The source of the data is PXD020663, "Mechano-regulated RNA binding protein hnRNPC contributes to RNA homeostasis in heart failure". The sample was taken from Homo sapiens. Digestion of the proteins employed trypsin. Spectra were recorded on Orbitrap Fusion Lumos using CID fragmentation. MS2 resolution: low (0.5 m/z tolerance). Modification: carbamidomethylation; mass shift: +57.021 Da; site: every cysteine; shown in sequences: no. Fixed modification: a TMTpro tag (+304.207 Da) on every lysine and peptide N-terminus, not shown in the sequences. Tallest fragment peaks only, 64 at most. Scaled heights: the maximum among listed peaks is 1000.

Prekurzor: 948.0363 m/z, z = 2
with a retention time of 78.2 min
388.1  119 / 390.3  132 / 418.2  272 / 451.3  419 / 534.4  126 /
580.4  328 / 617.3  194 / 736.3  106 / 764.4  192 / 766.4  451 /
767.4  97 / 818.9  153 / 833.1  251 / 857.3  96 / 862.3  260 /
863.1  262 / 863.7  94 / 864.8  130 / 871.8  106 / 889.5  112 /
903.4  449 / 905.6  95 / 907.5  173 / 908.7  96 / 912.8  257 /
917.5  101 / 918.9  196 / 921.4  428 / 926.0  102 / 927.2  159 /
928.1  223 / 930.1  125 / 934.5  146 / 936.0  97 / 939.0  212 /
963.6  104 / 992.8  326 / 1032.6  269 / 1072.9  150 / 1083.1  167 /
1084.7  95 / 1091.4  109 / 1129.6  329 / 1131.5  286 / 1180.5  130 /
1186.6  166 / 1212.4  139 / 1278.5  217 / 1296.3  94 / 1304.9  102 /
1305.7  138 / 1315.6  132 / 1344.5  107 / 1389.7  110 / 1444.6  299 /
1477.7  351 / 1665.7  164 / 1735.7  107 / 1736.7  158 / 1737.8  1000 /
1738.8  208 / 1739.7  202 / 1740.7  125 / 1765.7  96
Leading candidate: LAQFVEHWEK
Posterior probability: 99%
Monoisotopic mass: 1894.0598 Da
Bond coverage: 8 of 9
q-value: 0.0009
From protein: Spectrin alpha chain, erythrocytic 1 (SPTA1, P02549)
Residues: 1794-1803
Taxon: Homo sapiens
Order not fixed by the main ion series: A2-Q3
Assigned peaks:
y(3): 766.4
y(4): 903.4
y(1): 451.3
y(9): 1477.7
b(7): 1129.6
y(2): 580.4
b(9): 1444.6
y(6): 1131.5
b(1): 418.2
y(5): 1032.6
y(7): 1278.5
precursor-H2O 2+: 939.0
b(3): 617.3
b(4): 764.4
a(1): 390.3
b(8): 1315.6
y(3) M+1: 767.4